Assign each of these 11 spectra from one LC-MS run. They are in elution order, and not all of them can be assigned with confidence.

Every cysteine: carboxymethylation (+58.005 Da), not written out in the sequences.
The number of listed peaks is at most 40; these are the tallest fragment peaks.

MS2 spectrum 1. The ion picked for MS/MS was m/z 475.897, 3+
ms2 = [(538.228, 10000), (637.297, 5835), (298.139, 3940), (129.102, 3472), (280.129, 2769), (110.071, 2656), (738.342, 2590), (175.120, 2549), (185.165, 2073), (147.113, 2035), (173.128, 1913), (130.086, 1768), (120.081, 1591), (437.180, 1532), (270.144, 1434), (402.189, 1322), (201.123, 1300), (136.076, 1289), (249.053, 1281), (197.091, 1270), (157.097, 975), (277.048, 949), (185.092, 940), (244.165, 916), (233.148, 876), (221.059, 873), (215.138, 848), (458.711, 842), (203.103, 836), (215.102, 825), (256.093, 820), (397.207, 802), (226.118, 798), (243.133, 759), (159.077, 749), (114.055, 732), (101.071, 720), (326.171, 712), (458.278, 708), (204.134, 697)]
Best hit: VISCDGGGGALGHPK
Est. probability: 60%
Other contenders: SAVEYGTEEDVVK (5%)
Measured neutral mass: 1424.669 Da
Interpreted peaks (top candidate): {"y(1)": 147.113, "y(2)": 244.165, "y(1)-18": 129.102, "y(1)-17": 130.086, "a(2)": 185.165, "H immonium": 110.071}

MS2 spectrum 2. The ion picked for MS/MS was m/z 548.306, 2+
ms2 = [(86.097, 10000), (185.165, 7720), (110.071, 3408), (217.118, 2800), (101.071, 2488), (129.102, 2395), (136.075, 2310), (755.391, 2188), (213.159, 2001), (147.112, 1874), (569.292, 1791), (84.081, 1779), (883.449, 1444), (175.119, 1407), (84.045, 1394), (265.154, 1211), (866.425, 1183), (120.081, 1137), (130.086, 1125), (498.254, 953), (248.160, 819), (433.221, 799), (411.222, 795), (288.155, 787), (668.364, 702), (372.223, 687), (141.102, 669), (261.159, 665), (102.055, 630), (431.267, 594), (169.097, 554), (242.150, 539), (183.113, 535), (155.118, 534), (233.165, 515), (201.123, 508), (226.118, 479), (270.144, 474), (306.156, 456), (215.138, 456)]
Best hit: VIQSVASYTK
Est. probability: 99%
Calculated mass: 1094.5972 Da; Measured neutral mass: 1094.597 Da
Interpreted peaks: {"y(1)": 147.112, "y(2)": 248.160, "y(3)": 411.222, "y(4)": 498.254, "y(5)": 569.292, "y(6)": 668.364, "y(7)": 755.391, "y(8)": 883.449, "b(2)": 213.159, "y(1)-18": 129.102, "y(1)-17": 130.086, "y(8)-17": 866.425, "y(8)-18(2+)": 433.221, "a(2)": 185.165, "internal IQ": 242.150, "Q-17 immonium": 84.045, "K-17 immonium": 84.081, "L/I immonium": 86.097, "Q immonium": 101.071, "Y immonium": 136.075}

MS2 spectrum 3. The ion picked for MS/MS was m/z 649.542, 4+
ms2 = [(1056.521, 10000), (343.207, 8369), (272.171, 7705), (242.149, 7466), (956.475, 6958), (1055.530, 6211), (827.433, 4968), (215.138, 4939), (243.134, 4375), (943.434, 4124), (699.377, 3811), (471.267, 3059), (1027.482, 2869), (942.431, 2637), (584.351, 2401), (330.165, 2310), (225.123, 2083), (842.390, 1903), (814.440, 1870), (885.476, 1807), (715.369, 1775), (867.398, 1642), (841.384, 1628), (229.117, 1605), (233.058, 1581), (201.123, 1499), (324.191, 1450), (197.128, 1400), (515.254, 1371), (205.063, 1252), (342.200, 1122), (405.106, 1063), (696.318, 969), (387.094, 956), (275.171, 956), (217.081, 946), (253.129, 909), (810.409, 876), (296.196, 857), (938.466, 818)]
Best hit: LSTDDLKTEEEGKTDGEGNADDGAK
Est. probability: 60%
Measured neutral mass: 2594.139 Da
Interpreted peaks: {"y(3)": 275.171, "b(2)": 201.123}

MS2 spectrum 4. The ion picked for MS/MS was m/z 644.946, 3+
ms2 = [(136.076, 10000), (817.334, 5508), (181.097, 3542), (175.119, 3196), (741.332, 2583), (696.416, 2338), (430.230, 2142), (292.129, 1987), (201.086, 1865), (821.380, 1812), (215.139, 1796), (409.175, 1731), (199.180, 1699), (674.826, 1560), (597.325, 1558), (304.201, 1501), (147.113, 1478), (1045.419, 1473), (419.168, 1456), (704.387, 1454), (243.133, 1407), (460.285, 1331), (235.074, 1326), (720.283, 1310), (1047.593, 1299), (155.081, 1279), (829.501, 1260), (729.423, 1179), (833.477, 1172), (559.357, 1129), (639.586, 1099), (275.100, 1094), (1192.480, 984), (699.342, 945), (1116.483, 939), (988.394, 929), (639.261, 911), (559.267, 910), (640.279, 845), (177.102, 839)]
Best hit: TCRPPQFGGNPCEGPEK
Est. probability: 99%
Calculated mass: 1931.8142 Da; Measured neutral mass: 1931.816 Da
Interpreted peaks: {"y(1)": 147.113, "y(4)": 430.230, "y(5)": 559.267, "y(6)": 720.283, "y(7)": 817.334, "y(7)(2+)": 409.175, "y(9)": 988.394, "y(10)": 1045.419, "y(11)": 1192.480, "b(3)": 419.168, "b(6)": 741.332, "b(10)": 1116.483, "b(3)-18(2+)": 201.086, "a(2)": 235.074, "precursor-17(3+)": 639.261}

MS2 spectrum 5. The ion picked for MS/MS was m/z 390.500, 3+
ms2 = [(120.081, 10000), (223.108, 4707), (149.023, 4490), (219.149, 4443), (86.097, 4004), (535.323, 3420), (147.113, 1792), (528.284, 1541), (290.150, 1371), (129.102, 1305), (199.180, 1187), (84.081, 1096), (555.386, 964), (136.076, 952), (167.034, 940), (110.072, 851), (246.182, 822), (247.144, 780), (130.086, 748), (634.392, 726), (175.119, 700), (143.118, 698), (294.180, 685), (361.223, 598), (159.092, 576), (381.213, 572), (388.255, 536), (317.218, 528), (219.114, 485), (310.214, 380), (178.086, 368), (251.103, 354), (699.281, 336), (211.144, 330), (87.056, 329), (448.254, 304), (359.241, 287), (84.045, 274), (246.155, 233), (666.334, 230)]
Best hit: FWHDTCFR
Est. probability: 90%
Calculated mass: 1168.4760 Da; Measured neutral mass: 1168.478 Da
Interpreted peaks: {"y(1)": 175.119, "y(5)": 699.281, "H immonium": 110.072, "F immonium": 120.081, "W immonium": 159.092}
Probably co-isolated: FVFAAVK [z=2] - y(1) 147.113, y(2) 246.182, b(2) 247.144, y(3) 317.218, y(4) 388.255, y(5) 535.323, y(6) 634.392

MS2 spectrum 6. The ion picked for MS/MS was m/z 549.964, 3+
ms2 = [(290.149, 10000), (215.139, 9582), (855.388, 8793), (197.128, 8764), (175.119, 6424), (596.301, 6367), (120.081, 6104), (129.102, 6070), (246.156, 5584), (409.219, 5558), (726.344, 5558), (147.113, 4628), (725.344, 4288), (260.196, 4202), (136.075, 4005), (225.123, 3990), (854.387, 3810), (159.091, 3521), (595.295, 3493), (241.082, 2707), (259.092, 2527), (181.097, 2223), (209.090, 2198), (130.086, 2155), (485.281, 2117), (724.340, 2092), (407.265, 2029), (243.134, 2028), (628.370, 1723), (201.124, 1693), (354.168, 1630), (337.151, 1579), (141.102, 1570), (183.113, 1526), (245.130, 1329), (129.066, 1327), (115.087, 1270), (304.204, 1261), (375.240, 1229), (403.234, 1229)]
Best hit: EPQTTVIHNPVDGIK
Est. probability: 60%
Measured neutral mass: 1646.870 Da
Interpreted peaks: {"y(1)": 147.113, "y(2)": 260.196, "y(6)": 628.370, "y(1)-18": 129.102, "y(1)-17": 130.086, "b(2)-18": 209.090, "b(3)-18": 337.151}

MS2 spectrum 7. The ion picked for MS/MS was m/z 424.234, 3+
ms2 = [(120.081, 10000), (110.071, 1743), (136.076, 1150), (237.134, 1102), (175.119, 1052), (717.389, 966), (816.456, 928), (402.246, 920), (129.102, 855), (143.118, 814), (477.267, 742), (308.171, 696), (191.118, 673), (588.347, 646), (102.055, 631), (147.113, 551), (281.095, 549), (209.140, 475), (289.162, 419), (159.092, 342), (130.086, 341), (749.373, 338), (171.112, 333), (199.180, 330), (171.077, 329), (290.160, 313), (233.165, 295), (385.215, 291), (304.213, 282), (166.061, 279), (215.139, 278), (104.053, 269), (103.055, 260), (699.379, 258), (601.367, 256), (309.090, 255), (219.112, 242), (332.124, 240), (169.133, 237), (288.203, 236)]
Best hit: FAVHVESVLNR
Est. probability: 99%
Calculated mass: 1269.6830 Da; Measured neutral mass: 1269.680 Da
Interpreted peaks: {"y(1)": 175.119, "y(2)": 289.162, "y(3)": 402.246, "y(5)": 588.347, "y(6)": 717.389, "y(7)": 816.456, "b(2)": 219.112, "y(3)-17": 385.215, "y(6)-18": 699.379, "a(2)": 191.118, "internal AV-28": 143.118, "internal AV": 171.112, "internal VH-28": 209.140, "internal VH": 237.134, "internal AVH": 308.171, "E immonium": 102.055, "H immonium": 110.071, "F immonium": 120.081}

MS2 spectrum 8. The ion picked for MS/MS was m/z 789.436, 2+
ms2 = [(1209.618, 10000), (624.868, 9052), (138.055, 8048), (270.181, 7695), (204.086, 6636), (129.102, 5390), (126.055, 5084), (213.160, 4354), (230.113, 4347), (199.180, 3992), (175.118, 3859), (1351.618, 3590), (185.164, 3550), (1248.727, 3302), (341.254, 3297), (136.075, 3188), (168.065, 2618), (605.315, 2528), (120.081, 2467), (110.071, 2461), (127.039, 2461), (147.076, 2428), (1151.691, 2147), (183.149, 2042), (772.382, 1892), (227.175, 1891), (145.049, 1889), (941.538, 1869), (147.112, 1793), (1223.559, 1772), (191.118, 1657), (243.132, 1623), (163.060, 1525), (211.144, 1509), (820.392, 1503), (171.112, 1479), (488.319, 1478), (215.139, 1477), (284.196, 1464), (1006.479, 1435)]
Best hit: IVGVPLELEQSTHR
Est. probability: 90%
Calculated mass: 1576.8573 Da; Measured neutral mass: 1576.857 Da
Interpreted peaks: {"y(1)": 175.118, "y(10)": 1209.618, "y(10)(2+)": 605.315, "b(2)": 213.160, "b(3)": 270.181, "a(2)": 185.164, "H immonium": 110.071}

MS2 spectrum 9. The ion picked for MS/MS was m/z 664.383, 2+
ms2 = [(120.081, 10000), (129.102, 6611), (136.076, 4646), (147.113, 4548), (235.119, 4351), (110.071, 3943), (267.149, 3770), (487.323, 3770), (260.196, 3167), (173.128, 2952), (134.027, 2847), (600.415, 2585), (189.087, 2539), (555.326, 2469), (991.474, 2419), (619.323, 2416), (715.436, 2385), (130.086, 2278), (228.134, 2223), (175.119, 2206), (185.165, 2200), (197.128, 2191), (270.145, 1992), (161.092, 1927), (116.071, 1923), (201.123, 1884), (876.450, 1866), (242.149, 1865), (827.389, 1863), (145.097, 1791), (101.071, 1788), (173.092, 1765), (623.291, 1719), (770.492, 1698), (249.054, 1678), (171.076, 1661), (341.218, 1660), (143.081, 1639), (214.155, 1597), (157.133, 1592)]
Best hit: QLVQALQASLEK
Est. probability: 50%
Measured neutral mass: 1326.751 Da
Interpreted peaks: {"y(1)": 147.113, "b(2)": 242.149, "b(3)": 341.218, "y(1)-18": 129.102, "y(1)-17": 130.086, "a(1)": 101.071, "a(2)": 214.155}

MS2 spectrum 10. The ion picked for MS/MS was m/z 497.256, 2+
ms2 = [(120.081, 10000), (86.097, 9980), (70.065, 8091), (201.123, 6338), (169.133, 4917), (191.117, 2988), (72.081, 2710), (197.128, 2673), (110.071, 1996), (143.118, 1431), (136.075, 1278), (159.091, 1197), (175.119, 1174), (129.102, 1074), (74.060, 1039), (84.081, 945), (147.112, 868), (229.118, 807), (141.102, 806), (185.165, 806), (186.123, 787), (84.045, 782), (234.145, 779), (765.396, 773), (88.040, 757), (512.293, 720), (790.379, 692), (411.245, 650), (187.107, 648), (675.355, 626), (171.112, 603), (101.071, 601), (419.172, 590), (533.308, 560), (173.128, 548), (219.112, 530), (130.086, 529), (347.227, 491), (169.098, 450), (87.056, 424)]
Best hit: DITMWLSK
Est. probability: 99%
Calculated mass: 992.5001 Da; Measured neutral mass: 992.497 Da
Interpreted peaks: {"y(1)": 147.112, "y(2)": 234.145, "y(3)": 347.227, "y(4)": 533.308, "y(6)": 765.396, "b(2)": 229.118, "y(1)-18": 129.102, "y(1)-17": 130.086, "a(1)": 88.040, "a(2)": 201.123, "internal TMW": 419.172, "T immonium": 74.060, "K-17 immonium": 84.081, "L/I immonium": 86.097, "W immonium": 159.091}

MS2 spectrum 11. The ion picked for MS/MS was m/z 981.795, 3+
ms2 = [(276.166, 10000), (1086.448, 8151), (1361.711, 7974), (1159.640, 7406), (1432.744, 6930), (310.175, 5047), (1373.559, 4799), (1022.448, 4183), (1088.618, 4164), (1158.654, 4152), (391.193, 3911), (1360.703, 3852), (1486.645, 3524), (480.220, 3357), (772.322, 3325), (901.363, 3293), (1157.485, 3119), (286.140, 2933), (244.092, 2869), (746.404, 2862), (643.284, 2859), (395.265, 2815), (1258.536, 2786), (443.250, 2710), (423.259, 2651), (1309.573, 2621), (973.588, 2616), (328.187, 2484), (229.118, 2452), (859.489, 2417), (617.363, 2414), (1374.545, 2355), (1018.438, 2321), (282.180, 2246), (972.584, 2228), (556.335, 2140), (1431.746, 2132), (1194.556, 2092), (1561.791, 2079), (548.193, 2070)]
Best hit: QVVIDGETCLLDILDTAGQEEYSAM[Oxidation]R
Est. probability: 90%
Calculated mass: 2942.3525 Da; Measured neutral mass: 2942.363 Da
Interpreted peaks: {"y(4)": 480.220, "y(5)": 643.284, "y(6)": 772.322, "y(7)": 901.363, "y(9)": 1086.448, "y(10)": 1157.485, "y(11)": 1258.536, "y(12)": 1373.559, "y(13)": 1486.645, "y(9)-64": 1022.448, "b(3)-17": 310.175, "b(4)-17": 423.259, "internal IDG": 286.140, "internal VID": 328.187, "internal ILDT": 443.250}

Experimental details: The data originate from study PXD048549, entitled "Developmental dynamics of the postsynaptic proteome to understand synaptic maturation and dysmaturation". The study covers Callithrix jacchus and Mus musculus. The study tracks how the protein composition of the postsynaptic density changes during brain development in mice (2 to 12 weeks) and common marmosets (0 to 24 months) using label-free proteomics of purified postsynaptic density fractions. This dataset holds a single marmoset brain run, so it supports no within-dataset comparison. Postsynaptic density purified by differential and sucrose gradient centrifugation; reduction, carboxymethylation, desalting, trypsin digestion; nano-LC C18 250 min gradient on Q Exactive HF-X, positive mode, top-10 data-dependent acquisition, label-free quantification. The sample: health: normal; time: adult; extract: postsynaptic density fraction. Digestion protease: trypsin. The measurements used Q Exactive HF-X as the mass spectrometer and HCD for fragmentation.